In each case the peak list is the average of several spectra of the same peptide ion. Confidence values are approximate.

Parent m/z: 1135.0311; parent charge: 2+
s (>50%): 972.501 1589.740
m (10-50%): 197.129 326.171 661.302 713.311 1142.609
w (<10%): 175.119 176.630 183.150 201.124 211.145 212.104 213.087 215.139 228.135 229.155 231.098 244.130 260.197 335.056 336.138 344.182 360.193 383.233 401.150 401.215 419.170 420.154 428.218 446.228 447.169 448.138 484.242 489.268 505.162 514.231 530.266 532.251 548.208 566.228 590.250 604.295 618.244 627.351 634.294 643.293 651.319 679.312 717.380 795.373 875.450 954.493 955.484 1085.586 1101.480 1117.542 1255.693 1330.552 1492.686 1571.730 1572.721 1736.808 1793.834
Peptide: LTEMGFP[Oxidation]C[Cysteinyl]IGLPGTIDNDIK [99%]
Formula: C97H157N23O33S3
Calculated monoisotopic mass: 2268.0476 Da
Matched intensity: 52%
Bonds covered: 12 of 19
Protein match: ATP-dependent 6-phosphofructokinase isozyme 1 (pfkA, P0A796)
Order taken from the database: L1-T2, M4-F6, P7-C8, G13-T14, N17-D18, I19-K20
Peak annotations: y2 +IK at 260.197, y4 +ND at 489.268, y5 +D at 604.295, y6 +I at 717.380, y8 +GT at 875.450, y9 +P at 972.501, y10 +L at 1085.586, y11 +G at 1142.609, y12 +I at 1255.693, b2 +LT at 215.139, b3 +E at 344.182, b6 +MGF at 679.312, y9-H2O at 954.493, y9-NH3 at 955.484, b2-H2O at 197.129, b3-H2O at 326.171, b5-H2O at 514.231, b6-H2O at 661.302, a6 at 651.319, int LP-CO at 183.150, int LP at 211.145, int TE-H2O at 213.087, int TE at 231.098, int MGF at 336.138, int PGTID at 484.242

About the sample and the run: The material is from Escherichia coli. Fragmentation = HCD.